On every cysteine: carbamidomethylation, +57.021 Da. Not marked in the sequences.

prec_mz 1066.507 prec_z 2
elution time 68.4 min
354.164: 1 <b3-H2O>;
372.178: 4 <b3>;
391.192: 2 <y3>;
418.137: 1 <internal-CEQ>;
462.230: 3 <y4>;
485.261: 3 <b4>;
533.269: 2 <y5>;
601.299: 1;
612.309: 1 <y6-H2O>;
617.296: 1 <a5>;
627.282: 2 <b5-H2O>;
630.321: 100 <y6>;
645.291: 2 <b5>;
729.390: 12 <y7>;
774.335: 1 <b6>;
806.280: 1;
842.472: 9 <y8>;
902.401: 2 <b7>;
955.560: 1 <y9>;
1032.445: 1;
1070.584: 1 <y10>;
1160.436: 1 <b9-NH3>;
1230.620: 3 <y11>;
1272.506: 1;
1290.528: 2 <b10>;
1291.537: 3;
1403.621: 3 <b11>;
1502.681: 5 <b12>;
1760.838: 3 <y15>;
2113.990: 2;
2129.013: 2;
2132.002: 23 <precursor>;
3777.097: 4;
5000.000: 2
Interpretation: EELLCEQCDILVPAASER
Confidence: 99%
PTMs: only the fixed ones
Formula: C88H146N24O33S2
Bond coverage: 13 of 17
Neutral mass: 2130.999 Da
Residues the ladder does not order: E1-L3, S16-R18

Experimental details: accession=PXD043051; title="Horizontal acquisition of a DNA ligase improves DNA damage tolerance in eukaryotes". In terms of species, the sample is from Adineta vaga. Experimental condition: material: whole animal soluble protein extract. Digestion was done with trypsin. The instrument used was timsTOF Pro.